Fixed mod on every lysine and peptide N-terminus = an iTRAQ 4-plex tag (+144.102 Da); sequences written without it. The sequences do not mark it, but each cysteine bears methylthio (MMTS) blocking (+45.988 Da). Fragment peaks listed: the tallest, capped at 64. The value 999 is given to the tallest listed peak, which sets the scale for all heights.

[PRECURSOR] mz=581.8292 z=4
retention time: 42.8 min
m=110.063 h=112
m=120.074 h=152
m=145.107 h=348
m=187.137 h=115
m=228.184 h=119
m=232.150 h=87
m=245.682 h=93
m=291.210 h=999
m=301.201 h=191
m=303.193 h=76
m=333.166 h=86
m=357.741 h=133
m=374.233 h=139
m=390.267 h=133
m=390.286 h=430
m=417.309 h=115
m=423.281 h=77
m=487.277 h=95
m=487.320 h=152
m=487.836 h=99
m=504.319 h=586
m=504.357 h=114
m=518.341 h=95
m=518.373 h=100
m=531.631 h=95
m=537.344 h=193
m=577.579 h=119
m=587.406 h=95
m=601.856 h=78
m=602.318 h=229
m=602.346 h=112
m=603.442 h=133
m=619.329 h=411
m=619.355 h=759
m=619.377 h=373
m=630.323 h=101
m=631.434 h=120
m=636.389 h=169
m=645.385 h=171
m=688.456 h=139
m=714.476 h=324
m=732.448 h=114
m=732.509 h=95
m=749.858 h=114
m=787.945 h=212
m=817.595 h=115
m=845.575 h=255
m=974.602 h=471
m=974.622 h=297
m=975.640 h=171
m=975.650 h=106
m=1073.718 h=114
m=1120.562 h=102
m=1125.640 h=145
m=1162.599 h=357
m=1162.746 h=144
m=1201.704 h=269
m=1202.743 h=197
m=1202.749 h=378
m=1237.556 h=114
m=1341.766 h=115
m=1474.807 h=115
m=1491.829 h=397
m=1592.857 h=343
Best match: KTITLEVESSDTIDNVK 0.99
Formula: C92[13C]9H174N23[15N]3O35
Calculated mass: 2323.2848 Da
Precursor mass error: +1.2 ppm
Backbone bonds with an ion: 13 of 16
Residues the ladder does not order: T2-I3, T4-L5, S10-D11
Interpreted peaks: 291.210 y1; 619.355 y4; 504.319 y3; 390.286 y2; 1491.829 b11; 1592.857 b12; 714.476 b4-H2O; 974.622 b6; 845.575 b5; 602.318 y4-NH3; 787.945 b12-H2O 2+; 1202.743 b8; 537.344 b7 2+; 645.385 b9 2+; 357.741 b4-H2O 2+; 603.442 a3; 631.434 b3; 577.579 precursor-NH3 4+; 417.309 b1; 1474.807 b11-NH3; 732.448 y5; 601.856 b8 2+; 423.281 b5 2+

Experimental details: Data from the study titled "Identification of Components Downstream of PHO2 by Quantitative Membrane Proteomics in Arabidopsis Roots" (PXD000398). The sample was sourced from Arabidopsis thaliana. Conditions of this sample: material: root; fraction: SCX fraction 48. Digestion of the proteins employed trypsin. Run on TripleTOF 5600.